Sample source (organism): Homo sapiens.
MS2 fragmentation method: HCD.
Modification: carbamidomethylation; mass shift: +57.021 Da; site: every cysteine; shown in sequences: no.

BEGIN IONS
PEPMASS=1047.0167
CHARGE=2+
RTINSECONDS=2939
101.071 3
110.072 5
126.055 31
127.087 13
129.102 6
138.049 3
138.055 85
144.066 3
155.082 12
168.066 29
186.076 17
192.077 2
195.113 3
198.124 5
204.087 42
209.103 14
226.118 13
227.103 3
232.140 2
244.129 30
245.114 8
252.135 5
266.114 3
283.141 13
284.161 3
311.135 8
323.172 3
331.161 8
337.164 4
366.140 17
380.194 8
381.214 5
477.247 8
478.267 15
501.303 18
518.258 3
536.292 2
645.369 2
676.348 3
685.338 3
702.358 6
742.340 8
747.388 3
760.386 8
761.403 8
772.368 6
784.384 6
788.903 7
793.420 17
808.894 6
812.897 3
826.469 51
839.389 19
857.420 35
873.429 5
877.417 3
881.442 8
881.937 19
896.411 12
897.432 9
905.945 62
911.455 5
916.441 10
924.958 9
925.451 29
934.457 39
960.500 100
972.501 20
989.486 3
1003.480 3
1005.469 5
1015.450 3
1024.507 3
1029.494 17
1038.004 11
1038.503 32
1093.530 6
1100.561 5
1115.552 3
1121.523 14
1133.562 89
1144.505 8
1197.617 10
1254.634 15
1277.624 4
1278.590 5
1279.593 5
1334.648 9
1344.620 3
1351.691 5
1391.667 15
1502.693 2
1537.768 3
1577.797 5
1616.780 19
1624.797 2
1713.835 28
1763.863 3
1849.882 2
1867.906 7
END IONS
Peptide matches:
* PQGPPPQGGRPQGPPQGQ[Deamidated]SPQ - 55%
* PQGPPPQGGRPQGPPQ[Deamidated]GQSPQ - 40%
Same sequence; the site is what is uncertain.
Protein match: Salivary acidic proline-rich phosphoprotein 1/2 (PRH1, P02810)
Position in protein: 146-166
Taxon: Homo sapiens
Precursor neutral mass: 2092.019 Da
Fragment ions for the first candidate: imm Q 101.071, internal GP-CO 127.087, internal GP 155.082, internal PP 195.113, a2 198.124, b2 226.118, y2-NH3 227.103, y2 244.129, internal GPP 252.135, b3-NH3 266.114, b3 283.141, internal PPQ 323.172, y3 331.161, b4 380.194, b5 477.247, b14^2+ 676.348, b7-NH3 685.338, b7 702.358, y7 742.340, b16^2+ 788.903, y16^2+ 808.894, y8 839.389, y17^2+ 857.420, b18-NH3^2+ 873.429, b18^2+ 881.937, y9 896.411, y18-NH3^2+ 897.432, y18^2+ 905.945, b19-H2O^2+ 916.441, b19^2+ 925.451, y19^2+ 934.457, b10 972.501, y20-H2O^2+ 989.486, precursor-H2O^2+ 1038.004, precursor-NH3^2+ 1038.503, y11 1121.523, b12 1197.617, b13 1254.634, y12 1277.624, y13 1334.648, b14 1351.691, y14 1391.667, y15-NH3 1502.693, y16 1616.780, y17 1713.835, b19 1849.882, y19 1867.906